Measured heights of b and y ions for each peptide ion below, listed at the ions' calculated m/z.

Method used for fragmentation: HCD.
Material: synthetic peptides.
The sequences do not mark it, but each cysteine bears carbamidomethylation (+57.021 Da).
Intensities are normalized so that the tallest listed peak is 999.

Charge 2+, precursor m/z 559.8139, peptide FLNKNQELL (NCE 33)
132.1019	562	y1
245.1860	642	y2
261.1598	741	b2
309.1739	29	b5++
373.2032	214	b6++
375.2027	206	b3
437.7245	248	b7++
494.2665	31	b8++
502.2871	37	y4
503.2976	131	b4
616.3301	40	y5
617.3406	261	b5
744.4250	169	y6
745.3992	500	b6
858.4680	683	y7
874.4418	999	b7
971.5520	125	y8
987.5258	103	b8

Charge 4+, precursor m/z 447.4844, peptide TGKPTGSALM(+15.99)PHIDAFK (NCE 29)
147.1128	480	y1
159.0764	163	b2
183.1128	49	y3++
243.1396	75	b5++
287.1714	74	b3
294.1812	119	y2
315.1663	48	b7++
363.1917	59	y9+++
365.2183	191	y3
365.6978	211	y6++
384.2242	38	b4
407.2269	37	b9++
414.2242	372	y7++
480.2453	195	y4
485.2718	71	b5
487.7419	303	y8++
500.9220	557	y14+++
542.2933	184	b6
543.6204	82	y15+++
544.2839	312	y9++
562.6275	136	y16+++
593.3293	301	y5
623.3184	157	y11++
629.3253	151	b7
651.8292	197	y12++
700.3624	115	b8
702.3530	148	y13++
711.8559	81	b14++
730.3882	139	y6
747.3745	82	b15++
750.8794	480	y14++
827.4410	999	y7
974.4764	117	y8
1087.5604	41	y9

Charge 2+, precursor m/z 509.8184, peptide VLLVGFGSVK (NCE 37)
147.1128	189	y1
213.1598	999	b2
246.1812	93	y2
326.2438	166	b3
333.2133	93	y3
390.2347	200	y4
537.3031	100	y5
594.3246	879	y6
693.3930	602	y7
806.4771	734	y8
919.5612	72	y9